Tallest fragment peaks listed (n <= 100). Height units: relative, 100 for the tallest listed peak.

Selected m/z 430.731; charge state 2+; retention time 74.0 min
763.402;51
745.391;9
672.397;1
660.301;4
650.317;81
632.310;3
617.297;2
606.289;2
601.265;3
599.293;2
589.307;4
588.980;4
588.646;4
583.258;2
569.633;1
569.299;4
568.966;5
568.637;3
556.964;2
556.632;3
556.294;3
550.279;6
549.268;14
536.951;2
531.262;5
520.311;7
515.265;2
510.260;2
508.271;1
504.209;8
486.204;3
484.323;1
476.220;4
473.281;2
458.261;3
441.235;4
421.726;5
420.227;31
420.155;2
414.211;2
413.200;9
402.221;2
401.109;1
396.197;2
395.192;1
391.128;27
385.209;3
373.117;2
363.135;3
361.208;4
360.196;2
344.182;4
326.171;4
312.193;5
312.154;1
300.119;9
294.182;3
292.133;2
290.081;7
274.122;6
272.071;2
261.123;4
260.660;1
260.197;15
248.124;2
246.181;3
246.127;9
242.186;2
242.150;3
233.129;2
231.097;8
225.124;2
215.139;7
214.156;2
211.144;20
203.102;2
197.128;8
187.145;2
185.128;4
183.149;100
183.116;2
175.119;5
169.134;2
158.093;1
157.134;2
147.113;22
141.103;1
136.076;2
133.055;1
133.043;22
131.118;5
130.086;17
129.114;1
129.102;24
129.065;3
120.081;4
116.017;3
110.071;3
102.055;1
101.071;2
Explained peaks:
147.113  y1+ +K
260.197  y2+ +L
420.227  y3+ +C(cam)
549.268  y4+ +E
650.317  y5+ +T
763.402  y6+ +L
211.144  b2+ +PL
312.193  b3+ +T
441.235  b4+ +E
601.265  b5+ +C(cam)
129.102  y1-H2O+
130.086  y1-NH3+
242.186  y2-H2O+
531.262  y4-H2O+
632.310  y5-H2O+
745.391  y6-H2O+
294.182  b3-H2O+
583.258  b5-H2O+
183.149  a2+
421.726  precursor-H2O++
187.145  internal LT-CO
197.128  internal LT-H2O
203.102  internal TE-CO
215.139  internal LT
231.097  internal TE
246.127  internal C(cam)L-CO
272.071  internal EC(cam)-H2O
274.122  internal C(cam)L
290.081  internal EC(cam)
326.171  internal LTE-H2O
344.182  internal LTE
373.117  internal TEC(cam)-H2O
391.128  internal TEC(cam)
504.209  internal LTEC(cam)
102.055  imm. E
133.043  imm. C(cam)
First choice: PLTEC(cam)LK
Match confidence: 0.99
Modifications: carbamidomethylation on C5
Elemental formula: C37H65N9O12S
Calculated monoisotopic mass: 859.4473 Da
Share of listed intensity explained: 75%
Bond coverage: 6 of 6
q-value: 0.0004
Protein match: 2,3-bisphosphoglycerate-dependent phosphoglycerate mutase (gpmA, Q1LRT9)
Measured neutral mass: 859.447 Da
Order not fixed by the main ion series: none

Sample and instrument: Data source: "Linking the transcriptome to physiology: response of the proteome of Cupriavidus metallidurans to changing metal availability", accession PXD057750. The sample material stems from Cupriavidus metallidurans CH34. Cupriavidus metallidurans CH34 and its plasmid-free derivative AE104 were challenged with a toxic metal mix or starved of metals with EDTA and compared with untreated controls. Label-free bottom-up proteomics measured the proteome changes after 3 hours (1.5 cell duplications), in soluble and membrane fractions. Sample details: medium: Tris-buffered mineral salt medium with sodium gluconate. Digest: trypsin. The spectra come from Orbitrap Exploris 480, and fragmentation was by HCD.